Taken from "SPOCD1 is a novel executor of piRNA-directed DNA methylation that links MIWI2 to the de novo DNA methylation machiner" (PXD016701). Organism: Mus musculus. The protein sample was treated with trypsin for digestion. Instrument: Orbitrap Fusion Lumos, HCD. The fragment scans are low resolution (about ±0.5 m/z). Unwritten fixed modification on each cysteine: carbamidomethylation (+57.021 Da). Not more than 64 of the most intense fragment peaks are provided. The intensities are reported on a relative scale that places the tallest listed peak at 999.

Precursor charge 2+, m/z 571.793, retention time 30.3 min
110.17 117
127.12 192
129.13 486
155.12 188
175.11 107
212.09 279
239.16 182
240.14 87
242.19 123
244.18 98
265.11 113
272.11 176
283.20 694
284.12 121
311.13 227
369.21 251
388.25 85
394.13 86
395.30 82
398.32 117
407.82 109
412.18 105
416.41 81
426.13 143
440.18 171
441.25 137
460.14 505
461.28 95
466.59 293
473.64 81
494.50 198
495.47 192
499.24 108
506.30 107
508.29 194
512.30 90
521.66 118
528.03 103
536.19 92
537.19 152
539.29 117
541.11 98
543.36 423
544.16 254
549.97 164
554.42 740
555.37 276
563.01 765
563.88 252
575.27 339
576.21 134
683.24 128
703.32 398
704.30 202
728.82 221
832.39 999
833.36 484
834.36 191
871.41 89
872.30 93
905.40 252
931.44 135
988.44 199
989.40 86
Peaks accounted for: y7+ = 832.39, precursor-H2O++ = 563.01, a4+ = 283.20, y4+ = 460.14, y7+ M+1 = 833.36, y10++ = 543.36, y6+ = 703.32, y5+ = 575.27, b3+ = 212.09, b4+ = 311.13, y6+ M+1 = 704.30, y9+ = 988.44, a2+ = 127.12, b2+ = 155.12, y2+ = 272.11, b5+ = 440.18, y8+ = 931.44, y5+ M+1 = 576.21, b7+ = 683.24, y1+ = 175.11, y4+ M+1 = 461.28, b9+ = 871.41, y9+ M+1 = 989.40
Potential peptides: {"GPGVEKDSTPR": "very high"}
Monoisotopic mass: 1141.5728 Da
Matched intensity: 50%
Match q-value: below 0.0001
Taxon: Mus musculus
Measured neutral mass: 1141.571 Da
Order taken from the database: S8-T9